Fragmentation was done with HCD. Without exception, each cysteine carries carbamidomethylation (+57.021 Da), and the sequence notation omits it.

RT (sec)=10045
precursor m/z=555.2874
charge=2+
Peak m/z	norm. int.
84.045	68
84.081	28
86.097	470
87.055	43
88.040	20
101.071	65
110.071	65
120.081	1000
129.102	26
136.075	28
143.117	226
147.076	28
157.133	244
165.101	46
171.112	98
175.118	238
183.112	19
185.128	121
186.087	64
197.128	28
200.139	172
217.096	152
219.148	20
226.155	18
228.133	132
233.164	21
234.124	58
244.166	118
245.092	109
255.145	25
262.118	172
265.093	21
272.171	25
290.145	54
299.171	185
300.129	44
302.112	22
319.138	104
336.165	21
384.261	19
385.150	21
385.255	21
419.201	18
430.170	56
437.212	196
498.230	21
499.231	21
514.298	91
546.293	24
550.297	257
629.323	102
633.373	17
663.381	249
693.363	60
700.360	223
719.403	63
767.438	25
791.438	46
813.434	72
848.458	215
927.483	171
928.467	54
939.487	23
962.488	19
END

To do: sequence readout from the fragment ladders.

Since the precursor at m/z 555.2874 has charge 2+, its neutral mass is 1108.560 Da.

y fragments, read from the C-terminus, starting with one water and one proton (19.018):
y1 175.118: +156.100 = R
y2 290.145: +115.027 = D
y3 437.212: +147.067 = F
y4 550.297: +113.085 = L/I
y5 663.381: +113.084 = L/I
y6 791.438: +128.057 = Q
y7 848.458: +57.020 = G
Taking the last y ion from MH+ leaves 261.11 = tentatively F + N, order unknown

b ions in order from the N-terminus, measured from a proton (1.007):
b2 262.118: +261.111 = tentatively F + N, order unknown
b3 319.138: +57.020 = G

These steps get as far as <gap 261.111>GQLLFDR, leaving the gaps open. Mass does not tell L from I, so L stands for either.

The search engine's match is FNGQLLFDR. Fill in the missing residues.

- FN: calculated 261.111, observed 261.111
Peptide mass: 1108.567 Da (calculated).

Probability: 0.99
Fragment assignments: {"y1": 175.118, "y2": 290.145, "y3": 437.212, "y4": 550.297, "y5": 663.381, "y6": 791.438, "y7": 848.458, "b2": 262.118, "b3": 319.138, "y3-H2O": 419.201, "b2-NH3": 245.092, "b3-NH3": 302.112, "b4-NH3": 430.170, "a2": 234.124, "int GQ": 186.087, "int GQL": 299.171, "int NGQ": 300.129, "imm Q-NH3": 84.045, "imm L/I": 86.097, "imm N": 87.055, "imm D": 88.040, "imm Q": 101.071, "imm F": 120.081}